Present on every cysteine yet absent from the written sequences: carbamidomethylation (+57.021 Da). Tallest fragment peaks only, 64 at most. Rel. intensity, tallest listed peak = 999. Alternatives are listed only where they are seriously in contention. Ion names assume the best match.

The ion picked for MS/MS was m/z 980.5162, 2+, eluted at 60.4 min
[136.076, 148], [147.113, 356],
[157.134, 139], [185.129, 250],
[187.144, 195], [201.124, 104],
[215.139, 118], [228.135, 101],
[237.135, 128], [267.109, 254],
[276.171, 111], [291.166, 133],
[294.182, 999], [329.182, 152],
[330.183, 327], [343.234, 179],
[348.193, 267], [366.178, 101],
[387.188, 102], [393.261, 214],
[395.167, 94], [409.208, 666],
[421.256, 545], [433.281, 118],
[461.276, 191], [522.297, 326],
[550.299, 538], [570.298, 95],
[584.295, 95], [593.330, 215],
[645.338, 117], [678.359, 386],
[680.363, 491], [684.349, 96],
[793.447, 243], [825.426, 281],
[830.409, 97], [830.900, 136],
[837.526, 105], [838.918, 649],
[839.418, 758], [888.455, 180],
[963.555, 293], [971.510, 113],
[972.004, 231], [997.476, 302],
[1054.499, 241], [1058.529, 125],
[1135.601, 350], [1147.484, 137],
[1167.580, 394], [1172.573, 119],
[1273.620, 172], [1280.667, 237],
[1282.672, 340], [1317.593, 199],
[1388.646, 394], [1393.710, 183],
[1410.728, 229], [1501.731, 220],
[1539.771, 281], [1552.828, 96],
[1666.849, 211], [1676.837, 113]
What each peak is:
147.113: y_1+ +K
294.182: y_2+ +F
409.208: y_3+ +D
522.297: y_4+ +I
593.330: y_5+ +A
680.363: y_6+ +S
793.447: y_7+ +I
963.555: y_9+ +GI
1135.601: y_11+ +GD
1282.672: y_12+ +F
1410.728: y_13+ +Q
1539.771: y_14+ +E
1676.837: y_15+ +H
838.918: y_15++
888.455: y_16++ +V
185.129: b_2+ +AL
421.256: b_4+ +VH
550.299: b_5+ +E
678.359: b_6+ +Q
825.426: b_7+ +F
997.476: b_9+ +GD
1054.499: b_10+ +G
1167.580: b_11+ +I
584.295: b_11++
1280.667: b_12+ +I
684.349: b_13++ +S
1666.849: b_16+ +AID
276.171: y_2-H2O+
1393.710: y_13-NH3+
830.409: y_15-NH3++
157.134: a_2+
393.261: a_4+
971.510: parent-H2O++
972.004: parent-NH3++
201.124: int(IS)
237.135: int(VH)
267.109: int(HE)
366.178: int(VHE)
387.188: int(SAID)
395.167: int(HEQ)
830.900: y_15-NH3++ isotope
839.418: y_15++ isotope
Proposed sequence: ALVHEQFGDGIISAIDFK, probability 0.99
Error: +3.9 ppm
Cleavages seen: 15 of 17
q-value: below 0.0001
Species: Photorhabdus laumondii
Observed mass: 1959.018 Da

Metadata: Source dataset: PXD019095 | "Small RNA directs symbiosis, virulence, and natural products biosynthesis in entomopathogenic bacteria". The material is from Photorhabdus laumondii. Cleaved with trypsin. Data were collected on Q Exactive.